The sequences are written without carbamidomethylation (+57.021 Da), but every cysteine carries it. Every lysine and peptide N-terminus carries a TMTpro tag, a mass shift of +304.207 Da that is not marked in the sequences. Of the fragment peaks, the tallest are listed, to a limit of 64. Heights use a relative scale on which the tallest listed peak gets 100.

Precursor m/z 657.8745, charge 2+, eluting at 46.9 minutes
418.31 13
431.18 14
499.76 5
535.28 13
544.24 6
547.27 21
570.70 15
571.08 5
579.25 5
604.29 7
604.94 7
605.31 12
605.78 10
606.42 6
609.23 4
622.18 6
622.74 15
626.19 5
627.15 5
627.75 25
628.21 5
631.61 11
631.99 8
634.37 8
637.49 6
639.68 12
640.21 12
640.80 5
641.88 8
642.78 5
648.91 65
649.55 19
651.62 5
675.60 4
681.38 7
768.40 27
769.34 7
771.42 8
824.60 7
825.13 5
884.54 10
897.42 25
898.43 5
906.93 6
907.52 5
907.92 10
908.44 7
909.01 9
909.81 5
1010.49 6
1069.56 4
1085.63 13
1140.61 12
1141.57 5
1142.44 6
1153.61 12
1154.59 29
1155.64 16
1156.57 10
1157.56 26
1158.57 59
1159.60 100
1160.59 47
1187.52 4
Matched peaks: 431.18 [y5], 544.24 [y6 +L], 681.38 [y7 +H], 768.40 [y8 +S], 897.42 [y9 +E], 418.31 [b1 +L], 547.27 [b2 +E], 634.37 [b3 +S], 771.42 [b4 +H], 884.54 [b5 +L], 1069.56 [b8 +GGA], 535.28 [b8^2], 1140.61 [b9 +A], 648.91 [prec-18^2], 769.34 [y8 13C], 898.43 [y9 13C], 1141.57 [b9 13C]
Peptide call: LESHLGGAAR
ID confidence: firm, 99%
Next best: none close
Monoisotopic mass: 1313.7376 Da | Precursor mass error: -2.4 ppm | Backbone bonds with an ion: 7 of 9 | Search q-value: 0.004 | From protein: Sugar phosphate isomerase/epimerase (KY5_6936, A0A291QKF3) | Residues: 14-23 | Organism: Streptomyces formicae | Order not shown by the fragments: G6-A8

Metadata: Sample species: Streptomyces formicae. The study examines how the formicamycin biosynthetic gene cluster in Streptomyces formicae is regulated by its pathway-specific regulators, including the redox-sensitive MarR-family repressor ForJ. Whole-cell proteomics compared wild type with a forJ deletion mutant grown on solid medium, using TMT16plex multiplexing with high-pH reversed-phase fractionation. Conditions of this sample: material: whole-cell biomass; medium: SFM agar; time: 5 days growth. The proteins had been digested by trypsin. Run on Orbitrap Eclipse, fragmented with CID. The fragment scans are low resolution (about ±0.5 m/z).